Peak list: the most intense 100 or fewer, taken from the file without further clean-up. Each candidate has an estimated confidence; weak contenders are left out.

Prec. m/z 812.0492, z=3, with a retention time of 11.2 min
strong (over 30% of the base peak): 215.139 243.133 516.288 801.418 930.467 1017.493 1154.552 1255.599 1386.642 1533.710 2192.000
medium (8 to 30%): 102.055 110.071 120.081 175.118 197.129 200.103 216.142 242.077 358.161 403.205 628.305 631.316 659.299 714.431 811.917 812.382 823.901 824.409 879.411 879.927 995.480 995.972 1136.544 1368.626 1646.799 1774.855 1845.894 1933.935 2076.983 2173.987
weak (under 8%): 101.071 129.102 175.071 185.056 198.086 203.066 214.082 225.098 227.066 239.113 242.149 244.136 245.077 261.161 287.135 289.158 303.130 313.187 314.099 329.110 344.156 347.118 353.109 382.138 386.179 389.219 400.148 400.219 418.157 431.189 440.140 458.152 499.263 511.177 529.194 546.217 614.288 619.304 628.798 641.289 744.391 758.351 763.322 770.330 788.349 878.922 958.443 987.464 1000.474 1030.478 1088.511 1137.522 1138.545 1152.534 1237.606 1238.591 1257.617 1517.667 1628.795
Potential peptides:
- LEDSGSAQLFMTHSEGIDLNNR (0.99)
Mods: none | Chemical formula: C101H160N30O38S | Calculated monoisotopic mass: 2433.1231 Da | Error: +1.1 ppm | Share of listed intensity explained: 84% | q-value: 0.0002 | Neutral mass: 2433.126 Da
Labelled peaks: 101.071 Imm-Q; 102.055 Imm-E; 110.071 Imm-H; 120.081 Imm-F; 175.071 internal DS-CO; 175.118 y1; 185.056 internal DS-H2O; 200.103 internal AQ; 203.066 internal DS; 215.139 a2; 216.142 a2 13C; 225.098 internal HS; 227.066 internal ED-H2O; 239.113 internal TH; 242.149 internal QL; 243.133 b2; 244.136 b2 13C; 245.077 internal ED; 261.161 internal LF; 287.135 internal SAQ; 289.158 y2; 303.130 internal SGSA; 313.187 internal AQL; 344.156 internal GSAQ; 347.118 internal DSGS; 358.161 b3; 386.179 y3-NH3; 389.219 internal QLF; 400.219 internal SAQL; 403.205 y3; 499.263 y4-NH3; 516.288 y4; 614.288 y5-NH3; 619.304 y11-H2O++; 628.305 y11++; 631.316 y5; 744.391 y6; 758.351 y13-H2O++; 770.330 b8-H2O; 788.349 b8; 801.418 y7; 823.901 y14++; 824.409 y14++ 13C; 878.922 y15-H2O++; 879.411 y15-NH3++; 930.467 y8; 958.443 y17-NH3++; 995.480 y18++; 1000.474 y9-NH3; 1017.493 y9; 1030.478 b10-H2O; 1136.544 y10-H2O; 1137.522 y10-NH3; 1154.552 y10; 1237.606 y11-H2O; 1255.599 y11; 1368.626 y12-H2O; 1386.642 y12; 1533.710 y13; 1628.795 y14-H2O; 1646.799 y14; 1774.855 y15; 1845.894 y16; 2076.983 y19; 2173.987 y20-H2O; 2192.000 y20

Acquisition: Sample details: material: cells. Digestion enzyme: trypsin. The spectra were recorded on Orbitrap Fusion Lumos.